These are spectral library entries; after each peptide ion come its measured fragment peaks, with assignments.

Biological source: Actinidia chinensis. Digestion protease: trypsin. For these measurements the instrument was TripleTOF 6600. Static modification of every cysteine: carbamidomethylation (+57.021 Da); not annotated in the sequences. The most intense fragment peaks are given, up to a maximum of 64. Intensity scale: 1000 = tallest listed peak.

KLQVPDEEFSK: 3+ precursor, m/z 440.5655
129.101 / 60 <y1-H2O>
136.075 / 48
147.112 / 72 <y1>
173.133 / 84
195.108 / 36
212.136 / 60
213.087 / 121 <PD internal>
234.140 / 48
311.149 / 48 <y5-H2O 2+>
342.132 / 60 <PDE internal>
353.223 / 48 <b3-NH3>
370.246 / 373 <b3>
376.755 / 60
381.218 / 123 <y3>
386.810 / 113
404.826 / 169
417.184 / 133 <y7-H2O 2+>
426.194 / 704 <y7 2+>
434.519 / 121
452.289 / 48 <b4-NH3>
469.314 / 1000 <b4>
471.173 / 48 <PDEE internal>
475.720 / 48 <y8 2+>
477.231 / 96
492.249 / 48 <y4-H2O>
510.256 / 145 <y4>
536.757 / 48
544.651 / 60
639.298 / 229 <y5>
680.293 / 97
681.395 / 169 <b6>
708.396 / 36
736.318 / 84 <y6-H2O>
754.323 / 254 <y6>
764.322 / 48
793.430 / 36
799.173 / 24
810.441 / 48 <b7>
815.362 / 36
833.366 / 72 <y7-H2O>
848.442 / 24
851.376 / 378 <y7>
857.518 / 24
879.508 / 426
921.463 / 36 <b8-H2O>
939.489 / 60 <b8>
1095.585 / 11
1205.596 / 48
Match confidence: 99%